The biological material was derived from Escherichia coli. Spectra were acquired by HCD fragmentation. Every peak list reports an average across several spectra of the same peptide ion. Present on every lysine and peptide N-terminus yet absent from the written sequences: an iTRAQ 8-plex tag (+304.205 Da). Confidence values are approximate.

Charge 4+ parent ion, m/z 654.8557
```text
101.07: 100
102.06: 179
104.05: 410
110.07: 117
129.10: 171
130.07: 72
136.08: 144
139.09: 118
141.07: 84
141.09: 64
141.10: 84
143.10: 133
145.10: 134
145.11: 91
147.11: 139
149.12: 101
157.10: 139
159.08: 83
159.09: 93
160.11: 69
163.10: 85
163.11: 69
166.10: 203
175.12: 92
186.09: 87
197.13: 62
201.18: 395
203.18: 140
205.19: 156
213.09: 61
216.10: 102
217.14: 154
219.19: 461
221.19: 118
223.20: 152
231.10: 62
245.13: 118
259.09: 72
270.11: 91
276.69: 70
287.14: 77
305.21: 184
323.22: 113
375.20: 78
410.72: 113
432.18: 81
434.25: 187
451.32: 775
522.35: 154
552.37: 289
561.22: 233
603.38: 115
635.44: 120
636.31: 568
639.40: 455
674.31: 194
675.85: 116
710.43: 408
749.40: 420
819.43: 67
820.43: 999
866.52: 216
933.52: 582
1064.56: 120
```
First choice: ESDLALMTNAGTEIGVASTK [very high, 99%]
Modifications: only the fixed ones
Theoretical neutral mass: 2615.3938 Da
Matched intensity: 59%
From protein: Glutamine--fructose-6-phosphate aminotransferase [isomerizing] (glmS, P17169)
Position in protein: 385-404
Residues whose order the peaks leave open: S2-D3, T8-I14, G15-V16
Matched peaks:
102.06: imm(E)
104.05: imm(M)
129.10: internal GV-CO
141.07: internal GT-H2O
157.10: internal GV
159.08: internal GT
186.09: internal NA
213.09: internal TE-H2O
216.10: internal TN
217.14: internal LM-CO
231.10: internal TE
245.13: internal LM
276.69: y(2) 2+
287.14: internal TNA
305.21: intact tag
434.25: b(1)
451.32: y(1)
552.37: y(2)
636.31: b(3)
639.40: y(3)
710.43: y(4)
749.40: b(4)
820.43: b(5)
866.52: y(6)
933.52: b(6)
1064.56: b(7)